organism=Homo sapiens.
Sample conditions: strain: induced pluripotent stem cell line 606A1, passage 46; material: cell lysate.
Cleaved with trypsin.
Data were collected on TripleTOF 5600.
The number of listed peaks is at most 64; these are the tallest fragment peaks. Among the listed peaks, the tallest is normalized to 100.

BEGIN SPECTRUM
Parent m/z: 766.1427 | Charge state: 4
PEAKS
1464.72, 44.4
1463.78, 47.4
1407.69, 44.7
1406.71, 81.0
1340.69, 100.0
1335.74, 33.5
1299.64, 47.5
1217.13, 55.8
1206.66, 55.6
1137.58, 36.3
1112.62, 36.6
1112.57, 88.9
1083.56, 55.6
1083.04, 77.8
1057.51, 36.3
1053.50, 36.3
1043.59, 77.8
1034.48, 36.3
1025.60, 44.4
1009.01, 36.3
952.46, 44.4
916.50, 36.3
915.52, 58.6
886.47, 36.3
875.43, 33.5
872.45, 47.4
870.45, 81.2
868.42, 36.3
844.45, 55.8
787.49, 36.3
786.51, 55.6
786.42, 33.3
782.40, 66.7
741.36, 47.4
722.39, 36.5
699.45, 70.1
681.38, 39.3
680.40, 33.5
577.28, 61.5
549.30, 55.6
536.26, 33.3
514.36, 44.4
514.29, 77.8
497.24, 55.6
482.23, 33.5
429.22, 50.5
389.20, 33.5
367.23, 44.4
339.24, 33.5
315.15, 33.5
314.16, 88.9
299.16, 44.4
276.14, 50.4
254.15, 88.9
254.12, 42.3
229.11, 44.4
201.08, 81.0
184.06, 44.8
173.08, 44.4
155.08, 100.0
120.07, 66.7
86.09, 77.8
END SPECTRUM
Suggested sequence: FQLGDPTLNALEIWGAEYQESNALLLR
Reliability: 0.90
Runners-up: none
Monoisotopic mass: 3060.5557 Da | Precursor error: -4.6 ppm | Share of listed intensity explained: 23% | From protein: Phosphoribosylformylglycinamidine synthase (PFAS, O15067) | Location: 542-568 | Protein's organism: Homo sapiens | Neutral mass: 3060.542 Da | Order taken from the database: F1-Q2, L3-L8, N9-A10, L11-E12, I13-G15, A16-E17, E20-S21, N22-A23, L24-R27
Interpreted peaks:
* 514.36 = y4
* 699.45 = y6
* 915.52 = y8
* 1043.59 = y9
* 1206.66 = y10
* 1406.71 = y12
* 276.14 = b2
* 872.45 = b8
* 1057.51 = b10
* 1299.64 = b12
* 429.22 = b4-NH3
* 741.36 = b7-H2O
* 844.45 = a8
* 315.15 = internal-WGA